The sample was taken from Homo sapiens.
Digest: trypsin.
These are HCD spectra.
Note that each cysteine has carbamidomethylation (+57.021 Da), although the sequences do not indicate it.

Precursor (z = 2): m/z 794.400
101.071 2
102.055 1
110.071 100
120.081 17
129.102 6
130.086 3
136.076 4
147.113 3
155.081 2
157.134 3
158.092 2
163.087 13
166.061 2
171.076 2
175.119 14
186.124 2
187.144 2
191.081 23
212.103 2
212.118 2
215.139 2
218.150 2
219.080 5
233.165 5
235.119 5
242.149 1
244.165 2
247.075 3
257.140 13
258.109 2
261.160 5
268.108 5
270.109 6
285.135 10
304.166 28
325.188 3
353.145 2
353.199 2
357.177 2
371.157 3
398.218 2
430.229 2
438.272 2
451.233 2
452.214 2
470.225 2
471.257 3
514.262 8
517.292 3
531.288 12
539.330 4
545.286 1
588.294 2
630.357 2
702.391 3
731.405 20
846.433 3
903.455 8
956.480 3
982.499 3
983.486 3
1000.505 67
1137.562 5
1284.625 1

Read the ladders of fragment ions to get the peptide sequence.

With a charge of 2+, the precursor at m/z 794.400 amounts to 1586.785 Da as a neutral molecule.

From a start of water plus a proton (19.018), the y ions read from the C-terminal end:
y1 175.119: +156.101 = R
y? 531.288: +356.169 = a stretch of undetermined residues
y? 630.357: +99.069 = V
y? 731.405: +101.048 = T
y? 846.433: +115.028 = D
y? 903.455: +57.022 = G
y? 1000.505: +97.050 = P
y? 1137.562: +137.057 = H
y? 1284.625: +147.063 = F
From the final y ion to the whole peptide (MH+): 303.17 = possibly F + R

The b ions, taken from the N-terminus, build up from a proton (1.007):
b1 191.081: +190.074 = F with the terminal +43.01
b2 304.166: +113.085 = L/I
b3 451.233: +147.067 = F
b4 588.294: +137.061 = H

The steps fix [+43.0058]-FLFHPGDTV{356.169}R, where a mass stands for residues that they leave open. L stands for leucine or isoleucine, which have the same mass.

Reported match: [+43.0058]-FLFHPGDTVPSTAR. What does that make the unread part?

- PSTA: calculated 356.170, observed 356.169
Calculated mass 1586.784 Da; observed 1586.785 Da.

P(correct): 99%
Identified fragments: 175.119 y1; 531.288 y5; 630.357 y6; 731.405 y7; 846.433 y8; 903.455 y9; 1000.505 y10; 1137.562 y11; 1284.625 y12; 191.081 b1; 304.166 b2; 451.233 b3; 588.294 b4; 158.092 y1-NH3; 514.262 y5-NH3; 982.499 y10-H2O; 983.486 y10-NH3; 163.087 a1; 155.081 internal PG; 233.165 internal LF-CO; 235.119 internal HP; 257.140 internal FH-CO; 261.160 internal LF; 270.109 internal PGD; 285.135 internal FH; 357.177 internal PSTA; 371.157 internal PGDT; 398.218 internal LFH; 470.225 internal PGDTV; 110.071 imm. H; 120.081 imm. F